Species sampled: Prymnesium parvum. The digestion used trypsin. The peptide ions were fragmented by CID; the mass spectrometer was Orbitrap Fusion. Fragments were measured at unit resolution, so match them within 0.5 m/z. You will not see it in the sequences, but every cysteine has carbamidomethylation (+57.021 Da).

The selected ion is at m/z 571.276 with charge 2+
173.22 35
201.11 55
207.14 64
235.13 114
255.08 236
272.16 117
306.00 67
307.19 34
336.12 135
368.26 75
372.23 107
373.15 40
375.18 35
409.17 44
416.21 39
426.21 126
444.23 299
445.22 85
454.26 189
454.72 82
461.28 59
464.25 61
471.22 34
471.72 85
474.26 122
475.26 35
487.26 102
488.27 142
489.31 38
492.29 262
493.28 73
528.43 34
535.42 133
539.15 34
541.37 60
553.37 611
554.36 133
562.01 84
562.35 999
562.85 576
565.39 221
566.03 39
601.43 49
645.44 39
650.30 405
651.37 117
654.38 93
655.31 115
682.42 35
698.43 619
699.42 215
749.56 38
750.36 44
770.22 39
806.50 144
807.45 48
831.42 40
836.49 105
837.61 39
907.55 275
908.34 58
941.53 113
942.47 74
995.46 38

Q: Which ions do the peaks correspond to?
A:
- a2, 207.14
- b2, 235.13
- b3, 336.12
- y4, 372.23
- y9 2+, 454.26
- a5, 464.25
- b5-H2O, 474.26
- b5-H2O 13C, 475.26
- y5, 487.26
- b5, 492.29
- b5 13C, 493.28
- parent-H2O 2+, 562.35
- y6, 650.30
- y6 13C, 651.37
- b6, 655.31
- b7, 770.22
- y8, 806.50
- y8 13C, 807.45
- y9, 907.55
- b10, 995.46

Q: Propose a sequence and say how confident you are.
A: AYTGVYDPAGK [0.99]

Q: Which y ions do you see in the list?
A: y4, y5, y6, y8 and y9.

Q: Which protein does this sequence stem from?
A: Sulfotransferase domain-containing protein (AB1Y20_008806, A0AB34IUD0), residues 946 to 956; the same sequence is also encoded elsewhere (other genes: 1).

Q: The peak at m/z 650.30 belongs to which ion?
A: m/z 650.30 is due to y6, that is, the last 6 residues (YDPAGK), charge 1+.